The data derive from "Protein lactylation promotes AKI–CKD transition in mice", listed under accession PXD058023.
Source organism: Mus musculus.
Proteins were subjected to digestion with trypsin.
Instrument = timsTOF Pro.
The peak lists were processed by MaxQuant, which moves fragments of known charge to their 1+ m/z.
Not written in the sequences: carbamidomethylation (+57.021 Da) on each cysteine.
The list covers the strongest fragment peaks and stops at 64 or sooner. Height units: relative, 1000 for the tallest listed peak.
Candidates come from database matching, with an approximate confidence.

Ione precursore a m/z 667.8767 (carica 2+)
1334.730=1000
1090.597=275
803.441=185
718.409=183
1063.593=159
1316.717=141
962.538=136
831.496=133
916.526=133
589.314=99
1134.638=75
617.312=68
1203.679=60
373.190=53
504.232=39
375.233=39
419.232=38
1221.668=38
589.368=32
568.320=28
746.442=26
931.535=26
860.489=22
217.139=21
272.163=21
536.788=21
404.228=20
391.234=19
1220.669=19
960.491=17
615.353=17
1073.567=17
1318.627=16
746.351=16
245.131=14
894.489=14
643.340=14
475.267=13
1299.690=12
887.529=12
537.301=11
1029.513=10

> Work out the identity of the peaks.
y3 +WAK (404.23); y4 +A (475.27); y5 +N (589.31); y6 +K(+86.04) (803.44); y7 +L (916.53); y8 +F (1063.59); y9 +A (1134.64); y10 +S (1221.67); b3 +ISA (272.16); b4 +F (419.23); b6 +LK(+86.04) (746.44); b7 +N (860.49); b8 +A (931.54); a4 (391.23)

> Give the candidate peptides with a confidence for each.
ISAFLK(+86.04)NAWAK
ID confidence: fairly confident

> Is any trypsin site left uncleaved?
No missed sites.

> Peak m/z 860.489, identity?
m/z 860.489: b7, the first 7 residues (ISAFLKN), charge 1+.

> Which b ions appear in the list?
b3, b4, b6, b7 and b8.